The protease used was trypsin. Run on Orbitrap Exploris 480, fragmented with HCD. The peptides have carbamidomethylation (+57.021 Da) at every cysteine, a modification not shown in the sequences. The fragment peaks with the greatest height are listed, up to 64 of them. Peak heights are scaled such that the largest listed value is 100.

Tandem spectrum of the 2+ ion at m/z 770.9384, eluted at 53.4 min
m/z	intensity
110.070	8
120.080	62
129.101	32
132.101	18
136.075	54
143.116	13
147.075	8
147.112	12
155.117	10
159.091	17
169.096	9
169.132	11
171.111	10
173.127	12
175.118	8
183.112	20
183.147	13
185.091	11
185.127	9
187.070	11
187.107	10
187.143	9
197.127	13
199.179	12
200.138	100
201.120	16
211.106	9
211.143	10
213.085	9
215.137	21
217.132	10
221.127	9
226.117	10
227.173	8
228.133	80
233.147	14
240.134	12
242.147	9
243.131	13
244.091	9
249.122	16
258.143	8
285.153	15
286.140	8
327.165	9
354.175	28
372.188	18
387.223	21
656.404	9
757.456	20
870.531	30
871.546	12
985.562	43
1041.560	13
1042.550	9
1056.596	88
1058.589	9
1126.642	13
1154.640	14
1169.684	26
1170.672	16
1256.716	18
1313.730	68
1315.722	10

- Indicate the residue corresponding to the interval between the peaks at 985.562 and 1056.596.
  The residue mass of alanine (A) is 71.037, which matches the gap of 71.034.

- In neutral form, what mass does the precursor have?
  Neutral mass: 1539.862 Da; formula: (m/z − 1.00728) × 2.

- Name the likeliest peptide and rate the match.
  NLGSIADLTRLPSAL, probability 0.99

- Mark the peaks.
  132.101,y1
387.223,y4
656.404,y6
757.456,y7
870.531,y8
985.562,y9
1056.596,y10
1169.684,y11
1256.716,y12
1313.730,y13
228.133,b2
285.153,b3
372.188,b4
1041.560,b10
1154.640,b11
185.127,y2-H2O
211.106,b2-NH3
354.175,b4-H2O
200.138,a2
1126.642,a11
143.116,internal LG-CO
171.111,internal LG
173.127,internal SI-CO
183.112,internal SI-H2O
183.147,internal LP-CO
185.091,internal PS
187.070,internal AD
187.143,internal LT-CO
197.127,internal LT-H2O
201.120,internal SI
211.143,internal LP
215.137,internal LT
240.134,internal LGS-H2O
258.143,internal LGS

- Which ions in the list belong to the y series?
  y1, y4, y6, y7, y8, y9, y10, y11, y12 and y13.

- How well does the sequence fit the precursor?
  +0.1 ppm, based on a calculated m/z of 770.9383.

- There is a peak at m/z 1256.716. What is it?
  m/z 1256.716 is y12: the last 12 residues (SIADLTRLPSAL), charge 1+.

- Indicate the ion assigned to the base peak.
  The m/z 200.138 peak is a2, meaning the first 2 residues (NL), charge 1+, minus CO.